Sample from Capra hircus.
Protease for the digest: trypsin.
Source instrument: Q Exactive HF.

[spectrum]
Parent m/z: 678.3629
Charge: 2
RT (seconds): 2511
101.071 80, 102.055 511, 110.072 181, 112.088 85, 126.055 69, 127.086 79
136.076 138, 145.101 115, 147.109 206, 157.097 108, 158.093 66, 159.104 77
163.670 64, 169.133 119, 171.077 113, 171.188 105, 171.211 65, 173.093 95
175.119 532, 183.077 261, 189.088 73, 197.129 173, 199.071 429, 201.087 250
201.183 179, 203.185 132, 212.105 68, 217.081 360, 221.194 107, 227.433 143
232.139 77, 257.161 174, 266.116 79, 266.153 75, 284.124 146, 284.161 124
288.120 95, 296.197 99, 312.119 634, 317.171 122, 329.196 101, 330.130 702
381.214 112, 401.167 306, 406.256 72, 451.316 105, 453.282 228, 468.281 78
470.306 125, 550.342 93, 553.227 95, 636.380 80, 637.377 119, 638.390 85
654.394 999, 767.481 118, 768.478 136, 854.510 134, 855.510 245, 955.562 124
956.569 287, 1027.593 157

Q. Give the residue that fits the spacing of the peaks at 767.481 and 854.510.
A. The residue mass of serine (S) is 87.032, which matches the gap of 87.029.

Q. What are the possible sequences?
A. (ac)-ASEATSIPSPVVR
Match confidence: confident, 99%
Other possibilities: none

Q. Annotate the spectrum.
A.
ion	m/z
E immonium	102.06
R-NH3 immonium	112.09
y1-NH3+	158.09
int PV-CO	169.13
int TS-H2O	171.08
a2+	173.09
y1+	175.12
b2-H2O+	183.08
int TS	189.09
int PV	197.13
int SE-H2O	199.07
b2+	201.09
int SE	217.08
y2-NH3+	257.16
int SPV	284.16
int SEA	288.12
int PVV	296.20
b3-H2O+	312.12
b3+	330.13
int PSPV	381.21
b4+	401.17
y4-NH3+	453.28
y4+	470.31
y6-H2O+	636.38
y6+	654.39
y7+	767.48
y8+	854.51
y9+	955.56

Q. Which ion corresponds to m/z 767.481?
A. You are looking at y7+ at m/z 767.481, which corresponds to the last 7 residues (IPSPVVR), charge 1+.

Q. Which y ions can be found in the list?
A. y1, y4, y6, y7, y8 and y9.

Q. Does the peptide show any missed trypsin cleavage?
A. No, none.